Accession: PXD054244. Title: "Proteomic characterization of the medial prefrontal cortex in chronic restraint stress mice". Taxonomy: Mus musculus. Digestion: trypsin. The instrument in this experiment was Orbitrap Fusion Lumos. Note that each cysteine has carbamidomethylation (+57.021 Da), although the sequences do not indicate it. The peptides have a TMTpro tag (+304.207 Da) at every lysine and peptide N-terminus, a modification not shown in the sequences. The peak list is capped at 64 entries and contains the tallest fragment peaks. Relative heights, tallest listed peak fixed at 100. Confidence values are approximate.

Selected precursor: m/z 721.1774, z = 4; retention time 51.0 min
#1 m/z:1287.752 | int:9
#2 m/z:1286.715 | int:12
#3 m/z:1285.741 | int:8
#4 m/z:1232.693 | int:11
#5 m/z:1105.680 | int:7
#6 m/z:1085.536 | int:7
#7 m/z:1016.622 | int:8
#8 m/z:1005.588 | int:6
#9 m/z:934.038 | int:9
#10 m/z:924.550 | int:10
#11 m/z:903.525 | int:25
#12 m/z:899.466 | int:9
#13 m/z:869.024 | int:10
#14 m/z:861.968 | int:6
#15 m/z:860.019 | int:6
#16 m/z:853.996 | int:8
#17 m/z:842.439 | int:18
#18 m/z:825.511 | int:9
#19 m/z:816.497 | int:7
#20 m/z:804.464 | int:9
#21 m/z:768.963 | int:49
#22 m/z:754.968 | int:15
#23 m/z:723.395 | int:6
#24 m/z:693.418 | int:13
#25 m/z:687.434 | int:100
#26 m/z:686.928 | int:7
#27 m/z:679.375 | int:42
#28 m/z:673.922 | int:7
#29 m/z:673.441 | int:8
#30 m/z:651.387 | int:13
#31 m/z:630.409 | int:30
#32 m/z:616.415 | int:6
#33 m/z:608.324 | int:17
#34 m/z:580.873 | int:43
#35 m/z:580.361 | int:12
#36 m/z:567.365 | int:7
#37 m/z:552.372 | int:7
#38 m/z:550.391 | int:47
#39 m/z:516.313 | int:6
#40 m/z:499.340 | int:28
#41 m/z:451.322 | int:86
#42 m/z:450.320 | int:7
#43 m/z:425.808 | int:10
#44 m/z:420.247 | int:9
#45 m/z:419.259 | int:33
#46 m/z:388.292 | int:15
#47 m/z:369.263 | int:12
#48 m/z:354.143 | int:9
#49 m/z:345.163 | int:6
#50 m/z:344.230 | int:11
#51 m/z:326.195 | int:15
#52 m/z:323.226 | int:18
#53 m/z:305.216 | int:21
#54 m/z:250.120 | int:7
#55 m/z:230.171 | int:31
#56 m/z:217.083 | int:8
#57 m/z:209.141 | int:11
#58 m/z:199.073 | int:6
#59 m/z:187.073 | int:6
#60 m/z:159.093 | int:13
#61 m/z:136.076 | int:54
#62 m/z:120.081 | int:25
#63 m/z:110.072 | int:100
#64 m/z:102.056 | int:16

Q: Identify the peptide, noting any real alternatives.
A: KIFYVNYLSELSEHVK (secure, 99%)

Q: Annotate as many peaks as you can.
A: Imm-E at 102.056 | Imm-H at 110.072 | Imm-F at 120.081 | Imm-Y at 136.076 | int. SE-H2O at 199.073 | int. SE at 217.083 | cleaved tag at 305.216 | y3++ at 344.230 | int. SEH at 354.143 | b1++ at 369.263 | b2++ at 425.808 | y1 at 451.322 | b3++ at 499.340 | y2 at 550.391 | b4++ at 580.873 | y8-NH3++ at 608.324 | b5++ at 630.409 | b6++ at 687.434 | b7++ at 768.963 | y4 at 816.497 | b8++ at 825.511 | b9-H2O++ at 860.019 | b9++ at 869.024 | y5 at 903.525 | b10-H2O++ at 924.550 | y6 at 1016.622 | y8 at 1232.693

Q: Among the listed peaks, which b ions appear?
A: b1, b2, b3, b4, b5, b6, b7, b8 and b9.

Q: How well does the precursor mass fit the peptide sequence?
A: The expected m/z is 721.1716, making the error +8.1 ppm.

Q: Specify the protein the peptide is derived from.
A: Rho GTPase-activating protein 1 (Arhgap1, Q5FWK3), residues 185 to 200.

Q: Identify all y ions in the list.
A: y1, y2, y3, y4, y5, y6 and y8.